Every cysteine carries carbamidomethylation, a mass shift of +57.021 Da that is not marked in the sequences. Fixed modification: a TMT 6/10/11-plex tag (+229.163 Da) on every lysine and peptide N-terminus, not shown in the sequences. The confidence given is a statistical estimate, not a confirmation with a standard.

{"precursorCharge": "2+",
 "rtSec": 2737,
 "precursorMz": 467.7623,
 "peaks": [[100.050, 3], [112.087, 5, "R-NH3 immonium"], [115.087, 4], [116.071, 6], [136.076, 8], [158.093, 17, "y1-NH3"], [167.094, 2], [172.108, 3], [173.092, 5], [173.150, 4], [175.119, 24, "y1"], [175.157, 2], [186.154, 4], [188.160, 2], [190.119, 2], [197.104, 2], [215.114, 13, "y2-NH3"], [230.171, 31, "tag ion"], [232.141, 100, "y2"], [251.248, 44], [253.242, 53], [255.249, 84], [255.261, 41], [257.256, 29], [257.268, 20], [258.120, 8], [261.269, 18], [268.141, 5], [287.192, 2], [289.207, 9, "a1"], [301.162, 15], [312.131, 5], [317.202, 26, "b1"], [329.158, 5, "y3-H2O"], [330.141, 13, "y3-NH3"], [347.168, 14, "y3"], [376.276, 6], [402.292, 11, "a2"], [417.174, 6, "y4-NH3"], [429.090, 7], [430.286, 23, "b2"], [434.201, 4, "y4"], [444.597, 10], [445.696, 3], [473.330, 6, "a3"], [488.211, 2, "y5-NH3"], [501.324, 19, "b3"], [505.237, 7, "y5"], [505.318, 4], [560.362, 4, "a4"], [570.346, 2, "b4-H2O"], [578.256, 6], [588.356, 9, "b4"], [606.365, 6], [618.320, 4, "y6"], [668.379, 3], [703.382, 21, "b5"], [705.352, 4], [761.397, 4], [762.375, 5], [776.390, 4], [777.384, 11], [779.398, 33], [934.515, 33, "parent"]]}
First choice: SIASN(+0.98)GR - near certain, 99%
Modifications: deamidation on N5 | Monoisotopic mass: 933.5082 Da | Error: +1.9 ppm | Matched intensity: 46% | Protein match: 6-phosphogluconolactonase (A0A3Q2C665) | Organism: Cyprinodon variegatus

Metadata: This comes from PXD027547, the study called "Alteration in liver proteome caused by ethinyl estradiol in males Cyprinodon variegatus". The sample originates from Cyprinodon variegatus. Sample details: run type: fraction series; material: liver; sex: male; TMT mix: 5 ethinyl estradiol 100 ng/L pools and 5 solvent control (DMSO) pools; time: 7 days exposure. Protease used: trypsin. Run on LTQ Orbitrap Elite.